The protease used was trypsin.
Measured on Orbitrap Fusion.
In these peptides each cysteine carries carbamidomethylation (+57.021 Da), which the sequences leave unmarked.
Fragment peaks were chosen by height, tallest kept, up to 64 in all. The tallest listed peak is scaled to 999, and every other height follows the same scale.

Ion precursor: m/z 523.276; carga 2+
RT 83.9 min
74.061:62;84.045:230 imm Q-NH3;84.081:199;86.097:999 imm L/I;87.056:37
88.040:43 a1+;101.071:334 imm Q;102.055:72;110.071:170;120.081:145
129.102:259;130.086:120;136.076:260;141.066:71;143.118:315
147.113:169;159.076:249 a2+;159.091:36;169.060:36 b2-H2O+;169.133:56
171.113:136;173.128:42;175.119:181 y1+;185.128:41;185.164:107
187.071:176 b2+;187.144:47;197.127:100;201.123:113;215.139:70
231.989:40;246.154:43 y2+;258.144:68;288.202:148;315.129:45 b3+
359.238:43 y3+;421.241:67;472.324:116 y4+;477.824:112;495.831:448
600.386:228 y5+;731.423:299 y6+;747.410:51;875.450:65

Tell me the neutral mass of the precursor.
Taking the proton mass 1.00728 off the m/z and then multiplying by 2 gives 1044.537 Da.

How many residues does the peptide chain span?
Number of residues: 9.

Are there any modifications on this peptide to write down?
No, nothing to report.

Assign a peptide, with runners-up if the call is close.
DAQMQLLAR
Assignment confidence: very strong, 99%
Lower-ranked matches: none

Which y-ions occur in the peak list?
y1, y2, y3, y4, y5 and y6.

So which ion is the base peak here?
The peak at m/z 86.097 is assigned to imm L/I, which represents the immonium ion of leucine or isoleucine.